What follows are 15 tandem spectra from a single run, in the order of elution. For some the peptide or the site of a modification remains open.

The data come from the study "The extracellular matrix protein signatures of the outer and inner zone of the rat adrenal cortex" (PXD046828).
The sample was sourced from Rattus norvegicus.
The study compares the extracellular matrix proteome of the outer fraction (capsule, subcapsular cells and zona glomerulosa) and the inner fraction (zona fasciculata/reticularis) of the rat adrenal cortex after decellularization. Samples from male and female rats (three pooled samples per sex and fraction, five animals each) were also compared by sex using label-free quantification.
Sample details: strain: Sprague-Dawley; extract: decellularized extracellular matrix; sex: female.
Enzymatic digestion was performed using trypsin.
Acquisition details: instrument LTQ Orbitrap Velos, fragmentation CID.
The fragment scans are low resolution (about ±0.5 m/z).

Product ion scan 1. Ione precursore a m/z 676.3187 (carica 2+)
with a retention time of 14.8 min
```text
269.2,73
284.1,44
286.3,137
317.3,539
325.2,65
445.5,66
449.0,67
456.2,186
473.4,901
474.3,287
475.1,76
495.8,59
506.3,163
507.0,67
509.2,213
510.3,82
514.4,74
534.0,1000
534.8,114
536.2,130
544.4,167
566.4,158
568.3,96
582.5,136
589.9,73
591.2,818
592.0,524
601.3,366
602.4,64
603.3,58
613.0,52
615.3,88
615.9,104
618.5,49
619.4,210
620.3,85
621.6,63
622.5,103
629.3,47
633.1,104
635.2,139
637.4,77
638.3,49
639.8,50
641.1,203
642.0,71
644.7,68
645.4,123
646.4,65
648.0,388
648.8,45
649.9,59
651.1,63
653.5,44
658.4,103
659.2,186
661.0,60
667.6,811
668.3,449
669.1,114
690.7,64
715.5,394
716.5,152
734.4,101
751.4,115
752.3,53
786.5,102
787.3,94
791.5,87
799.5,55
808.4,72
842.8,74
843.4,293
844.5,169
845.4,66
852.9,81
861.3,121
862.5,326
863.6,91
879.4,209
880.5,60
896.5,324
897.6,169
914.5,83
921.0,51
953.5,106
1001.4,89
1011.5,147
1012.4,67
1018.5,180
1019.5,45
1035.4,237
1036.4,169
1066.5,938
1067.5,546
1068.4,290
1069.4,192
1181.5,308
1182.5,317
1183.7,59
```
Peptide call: GP[+15.9949]P[+15.9949]GPAGANGAP[+15.9949]GQR
ID confidence: likely
Competing matches: none found
Observed mass: 1350.623 Da
Fragment matches: {"473.4": "y4", "544.4": "y5", "601.3": "y6", "715.5": "y7", "786.5": "y8", "843.4": "y9", "914.5": "y10", "1011.5": "y11", "506.3": "y11^2", "1181.5": "y13", "591.2": "y13^2", "648.0": "y14^2", "284.1": "b3", "509.2": "b6", "566.4": "b7", "637.4": "b8", "751.4": "b9", "808.4": "b10", "879.4": "b11", "456.2": "y4-NH3", "734.4": "b9-NH3", "861.3": "b11-H2O", "667.6": "precursor-H2O^2", "474.3": "y4 13C", "510.3": "b6 13C", "602.4": "y6 13C", "716.5": "y7 13C", "752.3": "b9 13C", "844.5": "y9 13C", "880.5": "b11 13C", "1012.4": "y11 13C"}

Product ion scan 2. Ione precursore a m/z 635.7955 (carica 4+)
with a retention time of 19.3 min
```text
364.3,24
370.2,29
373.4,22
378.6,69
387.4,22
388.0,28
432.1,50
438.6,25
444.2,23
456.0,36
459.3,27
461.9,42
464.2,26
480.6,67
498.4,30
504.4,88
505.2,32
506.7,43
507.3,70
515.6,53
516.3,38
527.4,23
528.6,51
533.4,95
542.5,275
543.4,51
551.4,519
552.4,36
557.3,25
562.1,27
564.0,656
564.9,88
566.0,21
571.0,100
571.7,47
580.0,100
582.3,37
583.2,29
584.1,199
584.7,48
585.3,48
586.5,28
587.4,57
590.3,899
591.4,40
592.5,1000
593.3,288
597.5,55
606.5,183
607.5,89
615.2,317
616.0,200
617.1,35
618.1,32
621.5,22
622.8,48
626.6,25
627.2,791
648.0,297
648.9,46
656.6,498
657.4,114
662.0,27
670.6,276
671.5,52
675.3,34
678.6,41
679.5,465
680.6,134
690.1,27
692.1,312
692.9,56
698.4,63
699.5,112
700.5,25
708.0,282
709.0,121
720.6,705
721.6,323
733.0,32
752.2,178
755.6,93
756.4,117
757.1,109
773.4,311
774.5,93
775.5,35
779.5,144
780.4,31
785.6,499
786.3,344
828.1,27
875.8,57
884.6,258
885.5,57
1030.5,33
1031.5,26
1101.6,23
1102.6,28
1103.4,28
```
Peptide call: GETGNKGEP[+15.9949]GSAGAQGPP[+15.9949]GPSGEEGKR
ID confidence: possible
Competing matches: GETGNKGEP[+15.9949]GSAGAQGP[+15.9949]PGPSGEEGKR - unlikely; GETGNKGEP[+15.9949]GSAGAQGPPGP[+15.9949]SGEEGKR - unlikely
Observed mass: 2539.153 Da
Fragment matches (first sequence): {"675.3": "y6", "564.0": "y11^2", "592.5": "y12^2", "656.6": "y13^2", "692.1": "y14^2", "720.6": "y15^2", "504.4": "y16^3", "533.4": "y17^3", "884.6": "y19^2", "590.3": "y19^3", "785.6": "y25^3", "587.4": "b6", "773.4": "b8", "1030.5": "b11", "1101.6": "b12", "551.4": "b12^2", "580.0": "b13^2", "615.2": "b14^2", "679.5": "b15^2", "708.0": "b16^2", "571.0": "b13-H2O^2", "606.5": "b14-H2O^2", "670.6": "b15-H2O^2", "774.5": "b8 13C", "1031.5": "b11 13C"}

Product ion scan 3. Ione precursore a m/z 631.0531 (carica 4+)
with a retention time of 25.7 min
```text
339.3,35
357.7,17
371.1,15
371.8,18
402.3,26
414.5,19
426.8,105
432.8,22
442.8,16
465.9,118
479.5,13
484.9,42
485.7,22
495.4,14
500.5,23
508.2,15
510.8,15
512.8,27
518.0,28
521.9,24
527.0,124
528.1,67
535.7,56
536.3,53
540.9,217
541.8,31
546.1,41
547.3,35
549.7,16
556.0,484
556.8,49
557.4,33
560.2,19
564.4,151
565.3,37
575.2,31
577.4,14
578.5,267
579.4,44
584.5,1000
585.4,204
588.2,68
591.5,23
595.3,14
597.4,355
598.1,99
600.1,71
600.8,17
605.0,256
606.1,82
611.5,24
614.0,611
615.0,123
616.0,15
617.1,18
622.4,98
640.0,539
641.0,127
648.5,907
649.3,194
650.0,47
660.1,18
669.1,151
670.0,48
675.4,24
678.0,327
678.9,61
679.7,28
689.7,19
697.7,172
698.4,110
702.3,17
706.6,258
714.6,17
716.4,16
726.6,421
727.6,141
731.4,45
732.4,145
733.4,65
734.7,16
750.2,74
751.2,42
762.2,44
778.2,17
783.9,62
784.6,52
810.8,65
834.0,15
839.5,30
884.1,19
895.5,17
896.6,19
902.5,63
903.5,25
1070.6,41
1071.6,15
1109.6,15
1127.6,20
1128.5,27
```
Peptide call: GDTGAKGEP[+15.9949]GP[+15.9949]AGVQGPP[+15.9949]GPAGEEGKR
ID confidence: likely
Competing matches: none found
Observed mass: 2520.183 Da
Fragment matches: {"675.4": "y6", "584.5": "y12^2", "648.5": "y13^2", "465.9": "y14^3", "726.6": "y15^2", "402.3": "b5", "1070.6": "b12", "564.4": "b13^2", "614.0": "b14^2", "678.0": "b15^2", "706.6": "b16^2", "605.0": "b14-H2O^2", "1071.6": "b12 13C"}

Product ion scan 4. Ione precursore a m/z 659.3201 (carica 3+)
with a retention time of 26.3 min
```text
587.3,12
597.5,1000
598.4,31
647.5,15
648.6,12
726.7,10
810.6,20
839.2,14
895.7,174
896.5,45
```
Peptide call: GEP[+15.9949]GPAGVQGPP[+15.9949]GPAGEEGKR
ID confidence: unlikely
Competing matches: none found
Observed mass: 1974.938 Da
Fragment matches: {"810.6": "y17^2", "895.7": "y19^2", "597.5": "y19^3"}

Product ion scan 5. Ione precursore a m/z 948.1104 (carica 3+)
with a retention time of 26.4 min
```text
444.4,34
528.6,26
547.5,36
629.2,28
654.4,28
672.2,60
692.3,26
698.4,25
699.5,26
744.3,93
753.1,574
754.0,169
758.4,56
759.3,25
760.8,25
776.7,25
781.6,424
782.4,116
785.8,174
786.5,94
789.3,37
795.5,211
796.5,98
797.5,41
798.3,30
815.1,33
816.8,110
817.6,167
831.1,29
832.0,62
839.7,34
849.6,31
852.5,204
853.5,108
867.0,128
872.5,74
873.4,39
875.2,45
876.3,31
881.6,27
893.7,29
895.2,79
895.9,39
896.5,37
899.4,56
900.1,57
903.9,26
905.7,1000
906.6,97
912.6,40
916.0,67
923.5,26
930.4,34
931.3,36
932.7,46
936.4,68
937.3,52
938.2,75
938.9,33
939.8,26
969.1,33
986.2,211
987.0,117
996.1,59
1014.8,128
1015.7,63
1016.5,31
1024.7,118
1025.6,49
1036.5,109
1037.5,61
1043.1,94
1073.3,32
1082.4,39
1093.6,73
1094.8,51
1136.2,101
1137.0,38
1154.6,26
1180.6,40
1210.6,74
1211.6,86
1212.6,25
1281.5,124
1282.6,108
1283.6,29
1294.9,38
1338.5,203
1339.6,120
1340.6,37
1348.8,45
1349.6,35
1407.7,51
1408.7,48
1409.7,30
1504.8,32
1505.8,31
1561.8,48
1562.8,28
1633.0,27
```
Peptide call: GAP[+15.9949]GEKGEGGP[+15.9949]P[+15.9949]GAAGPP[+15.9949]GGSGP[+15.9949]AGPP[+15.9949]GPQGVK
ID confidence: possible
Competing matches: none found
Observed mass: 2841.309 Da
Fragment matches: {"698.4": "y7", "795.5": "y8", "923.5": "y10", "1036.5": "y11", "1093.6": "y12", "1180.6": "y13", "1407.7": "y16", "1504.8": "y17", "753.1": "y17^2", "1561.8": "y18", "781.6": "y18^2", "816.8": "y19^2", "905.7": "y31^3", "1082.4": "b12", "1210.6": "b14", "1281.5": "b15", "1338.5": "b16", "832.0": "b20^2", "903.9": "b22^2", "996.1": "b24^2", "1024.7": "b25^2", "852.5": "y9 or y20^2", "796.5": "y8 13C", "1037.5": "y11 13C", "1094.8": "y12 13C", "1282.6": "b15 13C", "1339.6": "b16 13C", "1408.7": "y16 13C", "1505.8": "y17 13C", "1562.8": "y18 13C"}

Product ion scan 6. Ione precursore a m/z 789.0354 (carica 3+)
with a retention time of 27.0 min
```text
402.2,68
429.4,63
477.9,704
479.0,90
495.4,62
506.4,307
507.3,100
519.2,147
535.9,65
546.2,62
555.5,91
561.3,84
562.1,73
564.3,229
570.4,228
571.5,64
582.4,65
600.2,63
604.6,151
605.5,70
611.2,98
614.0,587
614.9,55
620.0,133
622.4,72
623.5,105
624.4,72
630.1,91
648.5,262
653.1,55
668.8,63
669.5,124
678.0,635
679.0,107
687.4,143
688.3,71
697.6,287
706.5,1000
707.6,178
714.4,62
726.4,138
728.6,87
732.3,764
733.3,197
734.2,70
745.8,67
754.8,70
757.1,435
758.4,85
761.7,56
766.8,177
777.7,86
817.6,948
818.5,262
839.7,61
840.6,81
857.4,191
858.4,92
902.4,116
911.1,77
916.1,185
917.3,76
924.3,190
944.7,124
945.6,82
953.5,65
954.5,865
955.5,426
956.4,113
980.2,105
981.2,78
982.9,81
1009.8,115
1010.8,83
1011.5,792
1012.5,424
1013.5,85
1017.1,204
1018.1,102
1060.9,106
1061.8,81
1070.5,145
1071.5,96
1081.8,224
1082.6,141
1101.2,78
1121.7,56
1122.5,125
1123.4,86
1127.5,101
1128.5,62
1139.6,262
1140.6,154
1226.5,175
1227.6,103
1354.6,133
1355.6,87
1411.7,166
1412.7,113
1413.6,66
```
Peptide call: no reliable match
Observed mass: 2364.084 Da

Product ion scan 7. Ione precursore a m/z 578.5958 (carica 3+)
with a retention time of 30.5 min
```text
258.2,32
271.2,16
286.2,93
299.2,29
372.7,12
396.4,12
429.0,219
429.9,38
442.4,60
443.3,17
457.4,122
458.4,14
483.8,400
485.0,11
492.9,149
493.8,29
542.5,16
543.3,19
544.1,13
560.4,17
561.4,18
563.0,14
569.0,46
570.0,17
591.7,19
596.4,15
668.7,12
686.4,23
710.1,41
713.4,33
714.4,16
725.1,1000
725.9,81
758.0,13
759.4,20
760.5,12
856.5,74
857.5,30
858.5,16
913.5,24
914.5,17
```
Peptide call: DGIP[+15.9949]GSP[+15.9949]GDP[+15.9949]GKDGGFGR
ID confidence: unlikely
Competing matches: none found
Observed mass: 1732.766 Da
Fragment matches: {"725.1": "y15^2", "483.8": "y15^3", "286.2": "b3", "713.4": "b8", "258.2": "a3", "714.4": "b8 13C"}

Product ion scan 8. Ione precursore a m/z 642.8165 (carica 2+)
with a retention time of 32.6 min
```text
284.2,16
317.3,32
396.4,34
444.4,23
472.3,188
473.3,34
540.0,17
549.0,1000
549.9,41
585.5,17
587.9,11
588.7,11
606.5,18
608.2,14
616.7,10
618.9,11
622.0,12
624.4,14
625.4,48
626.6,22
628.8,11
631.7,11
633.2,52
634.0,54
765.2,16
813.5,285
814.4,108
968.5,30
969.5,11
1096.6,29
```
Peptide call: GMP[+15.9949]GLP[+15.9949]GPAGTP[+15.9949]GK
ID confidence: possible
Competing matches: none found
Observed mass: 1283.618 Da
Fragment matches: {"317.3": "y3", "813.5": "y9", "1096.6": "y12", "549.0": "y12^2", "472.3": "b5", "968.5": "b11", "625.4": "y7-H2O", "444.4": "a5", "634.0": "precursor-H2O^2", "473.3": "b5 13C", "814.4": "y9 13C", "969.5": "b11 13C"}

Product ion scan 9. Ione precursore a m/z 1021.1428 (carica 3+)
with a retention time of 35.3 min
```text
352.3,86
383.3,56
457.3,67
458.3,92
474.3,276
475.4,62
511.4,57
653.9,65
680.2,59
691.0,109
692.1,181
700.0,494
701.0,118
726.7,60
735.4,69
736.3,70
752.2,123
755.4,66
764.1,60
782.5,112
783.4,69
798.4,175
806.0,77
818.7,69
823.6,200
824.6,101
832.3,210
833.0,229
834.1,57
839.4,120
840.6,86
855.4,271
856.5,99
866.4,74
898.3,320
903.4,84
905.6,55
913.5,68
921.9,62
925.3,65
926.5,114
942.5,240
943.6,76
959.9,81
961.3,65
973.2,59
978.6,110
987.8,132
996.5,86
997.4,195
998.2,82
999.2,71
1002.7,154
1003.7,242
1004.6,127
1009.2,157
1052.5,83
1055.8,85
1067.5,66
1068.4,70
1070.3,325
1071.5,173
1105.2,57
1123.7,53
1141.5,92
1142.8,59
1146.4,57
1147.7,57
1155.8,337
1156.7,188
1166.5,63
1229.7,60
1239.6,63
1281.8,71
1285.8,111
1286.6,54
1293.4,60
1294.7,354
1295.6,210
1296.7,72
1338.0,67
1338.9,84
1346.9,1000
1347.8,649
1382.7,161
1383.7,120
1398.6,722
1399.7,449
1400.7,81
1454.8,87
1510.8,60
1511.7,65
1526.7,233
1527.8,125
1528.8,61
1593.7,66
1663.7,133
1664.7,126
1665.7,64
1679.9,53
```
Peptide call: GPSGAP[+15.9949]GPDGNKGEAGAVGAP[+15.9949]GSAGASGPGGLP[+15.9949]GER
ID confidence: unlikely
Competing matches: none found
Observed mass: 3060.407 Da
Fragment matches: {"474.3": "y4", "798.4": "y8", "855.4": "y9", "942.5": "y10", "1141.5": "y13", "1398.6": "y16", "700.0": "y16^2", "1526.7": "y18", "764.1": "y18^2", "1155.8": "y27^2", "1346.9": "y31^2", "898.3": "y31^3", "1663.7": "b20", "832.3": "b20^2", "1294.7": "b32^2", "457.3": "y4-NH3", "1052.5": "y12-H2O", "823.6": "b20-H2O^2", "996.5": "b24^2 or y11-NH3", "1070.3": "y25^2 or y12", "1285.8": "b32-H2O^2 or y15", "475.4": "y4 13C", "856.5": "y9 13C", "943.6": "y10 13C", "1399.7": "y16 13C", "1527.8": "y18 13C", "1664.7": "b20 13C"}

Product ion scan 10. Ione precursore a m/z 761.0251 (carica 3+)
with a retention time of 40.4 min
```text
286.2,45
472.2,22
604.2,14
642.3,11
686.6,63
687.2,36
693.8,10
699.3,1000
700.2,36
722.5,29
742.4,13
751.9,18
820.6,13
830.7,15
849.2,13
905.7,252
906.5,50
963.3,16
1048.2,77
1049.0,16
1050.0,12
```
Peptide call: GEP[+15.9949]GDP[+15.9949]GPVGPP[+15.9949]GLSIGDEDSKR
ID confidence: unlikely
Competing matches: none found
Observed mass: 2280.053 Da
Fragment matches: {"722.5": "y14^2", "905.7": "y18^2", "1048.2": "y21^2", "699.3": "y21^3", "472.2": "b5", "286.2": "y2-NH3"}

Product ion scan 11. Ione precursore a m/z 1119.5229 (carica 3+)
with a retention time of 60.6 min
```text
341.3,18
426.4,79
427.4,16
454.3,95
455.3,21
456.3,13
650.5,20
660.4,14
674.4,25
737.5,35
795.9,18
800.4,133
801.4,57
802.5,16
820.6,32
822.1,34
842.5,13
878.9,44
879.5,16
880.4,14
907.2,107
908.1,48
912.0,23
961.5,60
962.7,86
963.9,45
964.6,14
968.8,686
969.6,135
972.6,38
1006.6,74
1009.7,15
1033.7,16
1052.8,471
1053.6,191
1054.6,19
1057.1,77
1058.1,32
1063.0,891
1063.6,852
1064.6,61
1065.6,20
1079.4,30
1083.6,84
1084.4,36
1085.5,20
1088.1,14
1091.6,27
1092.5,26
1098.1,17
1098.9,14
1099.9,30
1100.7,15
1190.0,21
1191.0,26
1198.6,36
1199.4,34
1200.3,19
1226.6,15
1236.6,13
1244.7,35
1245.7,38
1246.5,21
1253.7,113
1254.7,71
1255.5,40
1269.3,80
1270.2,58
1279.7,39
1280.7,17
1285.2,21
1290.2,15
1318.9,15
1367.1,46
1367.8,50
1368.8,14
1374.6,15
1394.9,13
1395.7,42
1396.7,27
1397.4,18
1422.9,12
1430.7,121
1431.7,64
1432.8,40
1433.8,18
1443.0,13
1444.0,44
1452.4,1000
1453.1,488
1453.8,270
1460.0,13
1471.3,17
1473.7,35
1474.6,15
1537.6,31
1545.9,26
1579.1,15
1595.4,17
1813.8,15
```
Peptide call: GLP[+15.9949]GLP[+15.9949]GPVGTC[+57.0215]DPGHP[+15.9949]GPDGEP[+15.9949]GIP[+15.9949]EVGFP[+15.9949]GAR
ID confidence: likely
Competing matches: none found
Observed mass: 3355.547 Da
Fragment matches: {"961.5": "y9", "1244.7": "y12", "1430.7": "y14", "1545.9": "y15", "907.2": "y18^2", "1052.8": "y21^2", "1269.3": "y25^2", "1367.1": "y27^2", "1395.7": "y28^2", "1452.4": "y29^2", "968.8": "y29^3", "1063.0": "y32^3", "454.3": "b5", "1253.7": "b13", "1198.6": "b25^2", "962.7": "y29-H2O^3", "455.3": "b5 13C", "1254.7": "b13 13C", "1431.7": "y14 13C"}

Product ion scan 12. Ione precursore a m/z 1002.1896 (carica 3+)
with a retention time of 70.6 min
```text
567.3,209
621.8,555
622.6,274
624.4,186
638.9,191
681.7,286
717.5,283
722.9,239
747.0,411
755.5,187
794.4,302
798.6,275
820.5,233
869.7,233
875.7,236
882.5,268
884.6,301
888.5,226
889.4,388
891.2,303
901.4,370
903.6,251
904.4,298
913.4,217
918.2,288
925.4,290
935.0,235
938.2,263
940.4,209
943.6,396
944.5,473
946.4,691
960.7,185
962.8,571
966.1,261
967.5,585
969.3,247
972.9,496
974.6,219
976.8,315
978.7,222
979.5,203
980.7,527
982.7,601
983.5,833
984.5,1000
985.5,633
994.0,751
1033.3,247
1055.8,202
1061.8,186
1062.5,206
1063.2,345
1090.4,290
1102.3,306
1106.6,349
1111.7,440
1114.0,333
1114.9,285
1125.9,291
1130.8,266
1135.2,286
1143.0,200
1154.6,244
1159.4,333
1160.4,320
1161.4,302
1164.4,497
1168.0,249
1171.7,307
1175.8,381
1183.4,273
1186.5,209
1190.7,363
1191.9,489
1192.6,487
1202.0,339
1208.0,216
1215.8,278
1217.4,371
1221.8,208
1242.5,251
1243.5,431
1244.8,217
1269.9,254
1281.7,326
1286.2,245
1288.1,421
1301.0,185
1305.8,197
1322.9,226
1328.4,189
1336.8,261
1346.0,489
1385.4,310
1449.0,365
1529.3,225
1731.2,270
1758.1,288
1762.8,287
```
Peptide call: GQSGLPGIGIPGRPGDKGDQGLAGFPGSPGEK picked at isotope +1
ID confidence: possible
Competing matches: none found
Observed mass: 3003.547 Da (M+1 peak)
Fragment matches: {"946.4": "y10", "1244.8": "y13", "1062.5": "y22^2", "940.4": "y30^3", "1190.7": "b13", "794.4": "b17^2", "944.5": "b20^2", "972.9": "b21^2", "1215.8": "b26^2", "1288.1": "b28^2"}

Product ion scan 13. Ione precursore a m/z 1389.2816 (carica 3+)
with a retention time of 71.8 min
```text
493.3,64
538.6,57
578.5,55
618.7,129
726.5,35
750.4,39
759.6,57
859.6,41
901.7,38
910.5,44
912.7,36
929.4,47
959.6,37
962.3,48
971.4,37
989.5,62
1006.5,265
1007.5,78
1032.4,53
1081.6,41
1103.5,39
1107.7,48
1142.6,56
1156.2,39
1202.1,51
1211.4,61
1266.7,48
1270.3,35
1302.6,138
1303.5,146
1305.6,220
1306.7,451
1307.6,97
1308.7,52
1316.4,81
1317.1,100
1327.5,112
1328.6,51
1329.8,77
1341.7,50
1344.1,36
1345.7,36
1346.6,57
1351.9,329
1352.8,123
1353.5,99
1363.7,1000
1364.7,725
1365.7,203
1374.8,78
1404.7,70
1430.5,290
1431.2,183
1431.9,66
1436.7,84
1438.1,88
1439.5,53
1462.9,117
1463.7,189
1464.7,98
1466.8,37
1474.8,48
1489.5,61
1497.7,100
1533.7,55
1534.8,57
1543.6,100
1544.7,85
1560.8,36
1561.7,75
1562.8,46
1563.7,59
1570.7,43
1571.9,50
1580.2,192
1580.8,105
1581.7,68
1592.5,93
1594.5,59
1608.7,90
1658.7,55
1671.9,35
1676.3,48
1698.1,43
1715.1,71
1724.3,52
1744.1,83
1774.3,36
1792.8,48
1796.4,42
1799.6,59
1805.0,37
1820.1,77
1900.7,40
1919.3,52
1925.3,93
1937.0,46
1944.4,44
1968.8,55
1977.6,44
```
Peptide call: C[+57.0215]RPGFVSSDPSDPASPC[+57.0215]VSC[+57.0215]PC[+57.0215]PLAVPSNN[+0.9840]FADGC[+57.0215]ILR picked at isotope +1
ID confidence: possible
Competing matches: C[+57.0215]RPGFVSSDPSDPASPC[+57.0215]VSC[+57.0215]PC[+57.0215]PLAVPSN[+0.9840]NFADGC[+57.0215]ILR picked at isotope +1 - possible
From protein: Laminin subunit alpha-5 (Lama5, F1MAN8); Organism: Rattus norvegicus; Observed mass: 4164.823 Da (M+1 peak)
Fragment matches (first sequence): {"1364.7": "y12", "1463.7": "y13", "1534.8": "y14", "1081.6": "y19^2", "1303.5": "y23^2", "1430.5": "y26^2", "1580.2": "y29^2", "1925.3": "y36^2", "1006.5": "b9", "1305.6": "b12", "1560.8": "b15", "1316.4": "b24^2", "1351.9": "b25^2", "989.5": "b9-NH3", "1007.5": "b9 13C", "1365.7": "y12 13C", "1464.7": "y13 13C"}

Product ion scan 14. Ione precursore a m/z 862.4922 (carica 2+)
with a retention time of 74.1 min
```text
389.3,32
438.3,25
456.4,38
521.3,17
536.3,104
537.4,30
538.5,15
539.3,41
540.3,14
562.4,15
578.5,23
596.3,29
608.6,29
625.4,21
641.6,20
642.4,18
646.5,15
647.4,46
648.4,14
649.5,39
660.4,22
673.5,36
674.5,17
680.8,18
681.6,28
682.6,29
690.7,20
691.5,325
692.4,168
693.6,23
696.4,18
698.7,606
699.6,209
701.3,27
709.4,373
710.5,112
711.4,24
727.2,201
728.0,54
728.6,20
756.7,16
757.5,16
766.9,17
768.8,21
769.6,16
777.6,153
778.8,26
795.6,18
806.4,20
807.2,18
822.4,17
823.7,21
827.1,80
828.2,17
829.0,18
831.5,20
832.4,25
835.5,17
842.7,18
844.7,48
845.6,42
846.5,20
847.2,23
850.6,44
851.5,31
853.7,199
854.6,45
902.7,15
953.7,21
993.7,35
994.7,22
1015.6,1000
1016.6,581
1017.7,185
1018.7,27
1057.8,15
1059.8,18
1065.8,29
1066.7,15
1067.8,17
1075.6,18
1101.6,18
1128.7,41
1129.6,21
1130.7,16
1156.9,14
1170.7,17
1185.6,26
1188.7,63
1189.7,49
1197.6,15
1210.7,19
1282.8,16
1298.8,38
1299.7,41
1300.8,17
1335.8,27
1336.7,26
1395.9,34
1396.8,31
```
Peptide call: GLTGPP[+15.9949]GLP[+15.9949]GPVIFTLR
ID confidence: likely
Competing matches: GLTGP[+15.9949]PGLP[+15.9949]GPVIFTLR - unlikely
Observed mass: 1722.970 Da
Fragment matches (first sequence): {"389.3": "y3", "536.3": "y4", "649.5": "y5", "1015.6": "y9", "1128.7": "y10", "1185.6": "y11", "1298.8": "y12", "1395.9": "y13", "698.7": "y13^2", "727.2": "y14^2", "777.6": "y15^2", "539.3": "b6", "596.3": "b7", "709.4": "b8", "1188.7": "b13", "1335.8": "b14", "691.5": "b8-H2O", "853.7": "precursor-H2O^2", "537.4": "y4 13C", "540.3": "b6 13C", "692.4": "b8-H2O 13C", "710.5": "b8 13C", "1016.6": "y9 13C", "1129.6": "y10 13C", "1189.7": "b13 13C", "1336.7": "b14 13C", "1396.8": "y13 13C"}

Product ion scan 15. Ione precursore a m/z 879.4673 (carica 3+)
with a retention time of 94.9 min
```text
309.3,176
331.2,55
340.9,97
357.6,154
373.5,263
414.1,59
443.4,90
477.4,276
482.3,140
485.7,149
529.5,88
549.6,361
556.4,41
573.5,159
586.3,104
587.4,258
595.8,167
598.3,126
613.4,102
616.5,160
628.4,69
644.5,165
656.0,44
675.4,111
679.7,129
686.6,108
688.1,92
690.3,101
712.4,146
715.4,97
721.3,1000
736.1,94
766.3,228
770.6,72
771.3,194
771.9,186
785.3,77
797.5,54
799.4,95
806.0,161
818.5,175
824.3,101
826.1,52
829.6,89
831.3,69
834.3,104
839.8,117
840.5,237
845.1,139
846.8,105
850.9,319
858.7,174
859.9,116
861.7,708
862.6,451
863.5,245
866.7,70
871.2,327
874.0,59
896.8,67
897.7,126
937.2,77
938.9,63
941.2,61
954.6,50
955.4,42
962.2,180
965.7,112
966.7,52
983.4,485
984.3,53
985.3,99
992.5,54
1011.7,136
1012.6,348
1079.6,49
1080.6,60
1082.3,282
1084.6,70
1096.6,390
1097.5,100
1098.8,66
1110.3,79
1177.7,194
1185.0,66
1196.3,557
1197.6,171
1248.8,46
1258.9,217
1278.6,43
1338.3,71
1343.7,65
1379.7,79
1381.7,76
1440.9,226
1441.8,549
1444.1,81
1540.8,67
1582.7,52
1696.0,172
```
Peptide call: NANPSELEQIVPSPAFILAAESLPK picked at isotope +1
ID confidence: unlikely
Competing matches: NANPSELEQ[+0.9840]IVPSPAFILAAESLPK - unlikely; N[+0.9840]ANPSELEQIVPSPAFILAAESLPK - unlikely; NAN[+0.9840]PSELEQIVPSPAFILAAESLPK - unlikely
Observed mass: 2635.380 Da (M+1 peak)
Fragment matches (first sequence): {"573.5": "y5", "644.5": "y6", "715.4": "y7", "1343.7": "y13", "1440.9": "y14", "721.3": "y14^2", "770.6": "y15^2", "1012.6": "y19^2", "613.4": "b6", "983.4": "b9", "1379.7": "b13", "690.3": "b13^2", "556.4": "y5-NH3", "1079.6": "b10-NH3", "1177.7": "b11-H2O", "1096.6": "b10 or b21^2", "984.3": "b9 13C"}